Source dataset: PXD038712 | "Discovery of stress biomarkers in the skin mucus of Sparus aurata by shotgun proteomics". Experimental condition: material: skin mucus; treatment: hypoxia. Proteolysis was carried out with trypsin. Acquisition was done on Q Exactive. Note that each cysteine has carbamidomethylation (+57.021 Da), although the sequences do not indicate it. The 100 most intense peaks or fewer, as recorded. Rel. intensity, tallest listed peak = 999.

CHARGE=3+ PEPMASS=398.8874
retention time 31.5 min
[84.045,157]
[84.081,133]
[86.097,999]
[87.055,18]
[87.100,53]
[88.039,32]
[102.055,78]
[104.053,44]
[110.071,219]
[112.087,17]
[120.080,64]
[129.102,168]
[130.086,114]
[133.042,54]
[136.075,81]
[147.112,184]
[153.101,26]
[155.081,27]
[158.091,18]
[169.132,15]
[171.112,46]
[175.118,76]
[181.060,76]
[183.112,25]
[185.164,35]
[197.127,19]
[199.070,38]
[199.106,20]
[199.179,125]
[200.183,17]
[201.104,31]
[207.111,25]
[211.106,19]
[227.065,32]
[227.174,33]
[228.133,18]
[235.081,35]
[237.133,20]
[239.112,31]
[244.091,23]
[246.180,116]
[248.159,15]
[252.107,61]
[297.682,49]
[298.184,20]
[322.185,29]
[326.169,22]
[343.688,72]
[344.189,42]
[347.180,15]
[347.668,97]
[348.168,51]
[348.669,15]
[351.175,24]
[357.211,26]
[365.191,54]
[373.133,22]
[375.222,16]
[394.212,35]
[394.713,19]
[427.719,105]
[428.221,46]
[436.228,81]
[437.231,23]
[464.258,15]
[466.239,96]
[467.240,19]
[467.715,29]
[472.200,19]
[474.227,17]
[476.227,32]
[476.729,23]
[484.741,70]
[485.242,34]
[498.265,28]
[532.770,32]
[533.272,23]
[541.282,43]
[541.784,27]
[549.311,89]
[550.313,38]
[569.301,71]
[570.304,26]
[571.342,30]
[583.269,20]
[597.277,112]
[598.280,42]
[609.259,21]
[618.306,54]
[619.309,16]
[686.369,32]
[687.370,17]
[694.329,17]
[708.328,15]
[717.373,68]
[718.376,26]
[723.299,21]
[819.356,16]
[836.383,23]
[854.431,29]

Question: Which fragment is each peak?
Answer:
* 147.11 = y1 +K
* 246.18 = y2 +V
* 375.22 = y3 +E
* 618.31 = y5 +NE
* 717.37 = y6 +V
* 854.43 = y7 +H
* 427.72 = y7^2+
* 484.74 = y8^2+ +N
* 541.28 = y9^2+ +L
* 227.17 = b2 +IL
* 129.10 = y1-H2O
* 130.09 = y1-NH3
* 357.21 = y3-H2O
* 476.23 = y8-NH3^2+
* 532.77 = y9-NH3^2+
* 199.18 = a2
* 228.13 = int(LN)
* 237.13 = int(HV)
* 244.09 = int(NE)
* 252.11 = int(NH)
* 351.18 = int(NHV)
* 365.19 = int(LNH)
* 373.13 = int(NEE)
* 464.26 = int(LNHV)
* 472.20 = int(VNEE)
* 84.05 = imm(E-H2O)
* 84.08 = imm(K-NH3)
* 86.10 = imm(L/I)
* 87.06 = imm(N)
* 102.06 = imm(E)
* 110.07 = imm(H)
* 87.10 = imm(L/I) 13C
* 200.18 = a2 13C
* 428.22 = y7^2+ 13C
* 476.73 = y8-NH3^2+ 13C
* 485.24 = y8^2+ 13C
* 533.27 = y9-NH3^2+ 13C
* 541.78 = y9^2+ 13C
* 619.31 = y5 13C
* 718.38 = y6 13C

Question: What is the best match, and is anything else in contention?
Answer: ILNHVNEEVK
Confidence: 0.99

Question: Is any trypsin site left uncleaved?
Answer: Missed cleavages: none.

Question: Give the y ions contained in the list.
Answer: y1, y2, y3, y5, y6, y7, y8 and y9.

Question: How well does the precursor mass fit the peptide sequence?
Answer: The m/z should be 398.8874 in theory, so the error is -0.1 ppm.

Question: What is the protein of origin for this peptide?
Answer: Rho guanine nucleotide exchange factor (GEF) 1 (arhgef1, A0A671WCT3), residues 747 to 756.